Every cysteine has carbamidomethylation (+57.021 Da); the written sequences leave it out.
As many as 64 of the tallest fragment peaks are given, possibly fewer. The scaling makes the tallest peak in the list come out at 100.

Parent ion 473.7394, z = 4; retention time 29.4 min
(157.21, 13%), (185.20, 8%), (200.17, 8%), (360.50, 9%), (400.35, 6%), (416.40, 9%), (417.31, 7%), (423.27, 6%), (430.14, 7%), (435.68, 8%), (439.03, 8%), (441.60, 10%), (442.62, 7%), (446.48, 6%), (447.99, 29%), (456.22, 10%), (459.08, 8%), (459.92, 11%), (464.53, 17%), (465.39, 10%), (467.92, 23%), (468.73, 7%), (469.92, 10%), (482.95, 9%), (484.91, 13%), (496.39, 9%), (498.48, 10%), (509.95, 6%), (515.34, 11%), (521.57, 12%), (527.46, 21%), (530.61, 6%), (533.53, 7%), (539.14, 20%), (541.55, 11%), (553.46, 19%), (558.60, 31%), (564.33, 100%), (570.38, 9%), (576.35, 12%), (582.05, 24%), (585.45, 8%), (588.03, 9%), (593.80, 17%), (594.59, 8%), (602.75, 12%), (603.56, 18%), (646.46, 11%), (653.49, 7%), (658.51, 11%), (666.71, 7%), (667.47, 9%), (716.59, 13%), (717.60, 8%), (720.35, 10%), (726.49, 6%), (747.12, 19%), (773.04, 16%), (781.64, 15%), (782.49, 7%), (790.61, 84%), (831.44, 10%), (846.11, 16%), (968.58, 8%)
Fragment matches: y6+ = 831.44, y6++ = 416.40, y7+ +H = 968.58, y7++ = 484.91, y8++ +H = 553.46, y9++ +V = 602.75, y10++ +Q = 666.71, y11++ +C = 747.12, y11+++ = 498.48, y12++ +S = 790.61, y12+++ = 527.46, b2+ +LA = 185.20, b4+ +QS = 400.35, a2+ or b3++ = 157.21, y13-H2O+++ or y13-NH3+++ = 564.33
ID: LAQSCQVHHYQHQKK, probability 99%
Modified residues: only the fixed ones; Mass error: +0.7 ppm; Bonds covered: 8 of 14; From protein: Neural proliferation differentiation and control protein 1-like isoform X1 (LOC110091279, A0A6J0VJT7); Measured neutral mass: 1890.928 Da; Stretches of unproven order: L1-A2, Y10-K15

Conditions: The sample originates from Pogona vitticeps. The study profiles transcriptome and proteome changes across the hibernation season in a reptile, the central bearded dragon. Brain, heart and skeletal muscle were taken from three male animals per time point; proteomics compared late hibernation with 2 months post-arousal using label-free quantification. The sample was digested using trypsin. What were the spectra measured on? Orbitrap Fusion Lumos. Fragments were measured at unit resolution, so match them within 0.5 m/z.